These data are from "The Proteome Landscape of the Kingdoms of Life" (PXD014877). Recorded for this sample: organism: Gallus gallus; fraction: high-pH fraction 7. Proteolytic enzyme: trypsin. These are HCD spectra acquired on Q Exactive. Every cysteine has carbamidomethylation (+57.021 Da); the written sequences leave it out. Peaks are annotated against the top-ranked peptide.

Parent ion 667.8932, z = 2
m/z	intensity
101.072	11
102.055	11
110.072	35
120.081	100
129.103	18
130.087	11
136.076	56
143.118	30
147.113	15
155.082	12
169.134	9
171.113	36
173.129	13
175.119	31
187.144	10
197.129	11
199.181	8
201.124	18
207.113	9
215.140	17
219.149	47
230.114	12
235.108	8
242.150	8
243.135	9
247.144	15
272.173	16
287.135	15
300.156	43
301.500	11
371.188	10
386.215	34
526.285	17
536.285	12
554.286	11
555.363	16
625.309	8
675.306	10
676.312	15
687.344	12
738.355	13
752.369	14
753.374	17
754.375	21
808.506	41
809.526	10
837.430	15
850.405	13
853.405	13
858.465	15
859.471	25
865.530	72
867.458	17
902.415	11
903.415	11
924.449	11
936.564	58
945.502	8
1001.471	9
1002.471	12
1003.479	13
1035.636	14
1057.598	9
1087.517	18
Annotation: {"175.119": "y1", "272.173": "y2", "555.363": "y5", "808.506": "y8", "865.530": "y9", "936.564": "y10", "1035.636": "y11", "171.113": "b2", "300.156": "b3", "143.118": "a2", "102.055": "immonium E"}
ID: GLEVAGPGVGLIPR
How sure: firm, 99%
Modified residues: none; Calculated mass: 1333.7718 Da; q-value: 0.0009; Observed mass: 1333.772 Da; Cleavage: one end was not made by the enzyme; Order not fixed by the main ion series: G1-L2, P7-V9, G10-I12